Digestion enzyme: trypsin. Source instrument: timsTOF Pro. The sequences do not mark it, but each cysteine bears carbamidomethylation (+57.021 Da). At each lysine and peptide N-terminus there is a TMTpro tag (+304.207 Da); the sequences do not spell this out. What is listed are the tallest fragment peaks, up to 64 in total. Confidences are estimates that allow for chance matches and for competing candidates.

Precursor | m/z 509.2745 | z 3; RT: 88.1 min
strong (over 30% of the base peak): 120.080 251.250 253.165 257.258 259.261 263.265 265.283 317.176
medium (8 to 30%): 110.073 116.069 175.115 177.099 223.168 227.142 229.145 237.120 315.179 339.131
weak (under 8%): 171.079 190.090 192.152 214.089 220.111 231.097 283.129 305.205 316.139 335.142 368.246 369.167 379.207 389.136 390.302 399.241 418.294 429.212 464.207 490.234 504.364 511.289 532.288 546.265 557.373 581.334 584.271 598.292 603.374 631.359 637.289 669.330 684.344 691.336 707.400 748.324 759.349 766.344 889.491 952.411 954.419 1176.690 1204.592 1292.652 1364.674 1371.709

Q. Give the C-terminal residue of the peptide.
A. It is arginine (R).

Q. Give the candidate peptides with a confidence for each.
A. LRWEEEGFR
Match confidence: 99%
Runners-up: nothing close

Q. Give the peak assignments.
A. 120.080 [immonium F] | 175.115 [y1] | 952.411 [y7] | 418.294 [b1] | 379.207 [y3] | 748.324 [y6-H2O] | 637.289 [y5] | 490.234 [y4-H2O] | 557.373 [b2-NH3] | 390.302 [a1] | 766.344 [y6]

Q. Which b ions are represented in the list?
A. b1.

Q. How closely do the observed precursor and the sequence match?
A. Error in ppm: +0.5 (calculated m/z 509.2743).

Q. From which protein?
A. UDP-N-acetylhexosamine pyrophosphorylase-like protein 1 (I79_023952, G3IJB9), residues 91 to 99 (other genes whose proteins hold it: 1).